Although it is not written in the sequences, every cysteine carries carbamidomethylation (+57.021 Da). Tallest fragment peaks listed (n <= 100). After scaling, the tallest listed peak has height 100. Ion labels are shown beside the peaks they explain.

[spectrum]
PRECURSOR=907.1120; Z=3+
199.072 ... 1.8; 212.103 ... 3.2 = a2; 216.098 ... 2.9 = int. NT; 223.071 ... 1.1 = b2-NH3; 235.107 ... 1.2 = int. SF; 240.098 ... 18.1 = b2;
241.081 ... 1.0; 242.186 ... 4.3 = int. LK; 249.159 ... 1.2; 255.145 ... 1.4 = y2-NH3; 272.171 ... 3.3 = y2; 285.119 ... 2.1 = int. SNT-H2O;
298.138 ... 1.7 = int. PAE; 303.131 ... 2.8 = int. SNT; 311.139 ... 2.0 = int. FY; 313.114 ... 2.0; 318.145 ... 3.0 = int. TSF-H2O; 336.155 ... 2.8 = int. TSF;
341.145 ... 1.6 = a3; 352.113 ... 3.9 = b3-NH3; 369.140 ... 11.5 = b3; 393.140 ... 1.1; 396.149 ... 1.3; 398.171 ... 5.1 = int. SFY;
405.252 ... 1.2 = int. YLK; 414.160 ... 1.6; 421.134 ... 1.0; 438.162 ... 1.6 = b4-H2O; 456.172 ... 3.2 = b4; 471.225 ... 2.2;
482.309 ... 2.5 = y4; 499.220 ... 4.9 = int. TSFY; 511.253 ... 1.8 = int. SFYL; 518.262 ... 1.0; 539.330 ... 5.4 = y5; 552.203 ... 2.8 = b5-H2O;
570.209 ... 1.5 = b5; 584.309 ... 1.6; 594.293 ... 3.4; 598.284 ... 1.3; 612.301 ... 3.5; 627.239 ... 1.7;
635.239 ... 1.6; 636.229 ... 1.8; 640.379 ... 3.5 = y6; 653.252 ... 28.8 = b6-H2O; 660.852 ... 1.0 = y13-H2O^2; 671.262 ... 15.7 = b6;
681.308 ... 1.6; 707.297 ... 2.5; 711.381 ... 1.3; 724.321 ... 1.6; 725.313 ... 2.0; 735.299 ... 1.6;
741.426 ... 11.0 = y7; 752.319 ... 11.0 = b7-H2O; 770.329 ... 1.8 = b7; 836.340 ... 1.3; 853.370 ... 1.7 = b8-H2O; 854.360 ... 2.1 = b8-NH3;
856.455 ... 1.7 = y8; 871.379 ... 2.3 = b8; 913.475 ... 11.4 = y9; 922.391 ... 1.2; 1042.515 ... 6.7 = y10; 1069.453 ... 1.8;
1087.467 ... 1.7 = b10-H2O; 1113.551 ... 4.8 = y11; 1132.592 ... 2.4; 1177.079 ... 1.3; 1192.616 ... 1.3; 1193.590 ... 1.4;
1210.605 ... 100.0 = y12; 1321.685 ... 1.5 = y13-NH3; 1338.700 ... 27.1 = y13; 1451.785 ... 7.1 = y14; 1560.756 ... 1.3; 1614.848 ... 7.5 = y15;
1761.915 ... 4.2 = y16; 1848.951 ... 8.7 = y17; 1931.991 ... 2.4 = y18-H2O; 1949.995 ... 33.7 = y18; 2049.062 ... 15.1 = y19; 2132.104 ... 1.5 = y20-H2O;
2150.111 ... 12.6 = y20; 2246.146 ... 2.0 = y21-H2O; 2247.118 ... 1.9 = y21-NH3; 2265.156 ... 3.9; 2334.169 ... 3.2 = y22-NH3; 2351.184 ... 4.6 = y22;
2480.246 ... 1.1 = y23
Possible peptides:
* [Gln->pyro-Glu]-QQESNTVTSFYLKPAEGDTTGPLPR (0.99)
Modified residues: cyclisation to pyroglutamate on the N-terminus
Molecular formula: C119H183N31O42
Explained intensity: 89%
Bond coverage: 21 of 24
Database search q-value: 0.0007
Order not shown by the fragments: Q1-Q2, P22-L23, P24-R25

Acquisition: Biological source: Verticillium dahliae JR2. The sample: strain: JR2; material: mycelium; medium: simulated xylem medium; time: 2 days; extract: GFP pull-down eluate. The proteins underwent trypsin digestion. MS used: Q Exactive HF. Note that fragments of known charge are reported as if singly charged.